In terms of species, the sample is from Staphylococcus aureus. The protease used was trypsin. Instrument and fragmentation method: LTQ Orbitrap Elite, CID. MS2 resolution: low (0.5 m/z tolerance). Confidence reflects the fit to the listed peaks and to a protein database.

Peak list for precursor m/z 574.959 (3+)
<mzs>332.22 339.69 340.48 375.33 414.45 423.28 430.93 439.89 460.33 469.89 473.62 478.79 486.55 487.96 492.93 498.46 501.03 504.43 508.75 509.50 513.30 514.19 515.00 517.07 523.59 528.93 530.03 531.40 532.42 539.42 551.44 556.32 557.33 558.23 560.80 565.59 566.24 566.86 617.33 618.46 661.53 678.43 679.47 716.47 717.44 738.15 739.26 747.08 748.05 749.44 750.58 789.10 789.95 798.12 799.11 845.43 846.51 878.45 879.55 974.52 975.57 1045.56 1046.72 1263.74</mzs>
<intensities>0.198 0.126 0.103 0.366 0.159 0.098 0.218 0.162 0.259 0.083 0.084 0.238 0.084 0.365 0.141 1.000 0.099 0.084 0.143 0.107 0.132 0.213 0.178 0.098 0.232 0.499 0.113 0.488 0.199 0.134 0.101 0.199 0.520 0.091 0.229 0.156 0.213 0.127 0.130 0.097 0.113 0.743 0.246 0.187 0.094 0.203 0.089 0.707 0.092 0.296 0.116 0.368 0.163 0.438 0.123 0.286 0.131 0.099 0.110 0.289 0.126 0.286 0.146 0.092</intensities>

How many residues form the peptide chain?
Residue count: 15.

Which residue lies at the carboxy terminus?
Lysine, K.

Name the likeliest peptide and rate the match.
TETREVEEAFAKGQK
P(correct): 99%

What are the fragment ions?
mz,ion
498.46,y13+++
678.43,y6
747.08,y13++
531.40,y5
789.10,b14++
375.33,y7++
487.96,b8++
749.44,y7
974.52,b8
845.43,b7
1045.56,b9
460.33,y4
679.47,y6 M+1
478.79,b8-H2O++
523.59,b9++
532.42,y5 M+1
332.22,y3 or b3
439.89,y8++
1046.72,b9 M+1
513.30,y5-H2O
846.51,b7 M+1
617.33,b5
975.57,b8 M+1
750.58,y7 M+1
878.45,y8
423.28,b7++
1263.74,b11
504.43,y9++

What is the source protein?
Adenylosuccinate lyase (purB, Q99SX9), residues 246 to 260.

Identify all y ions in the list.
y4, y5, y6, y7, y8, y9 and y13.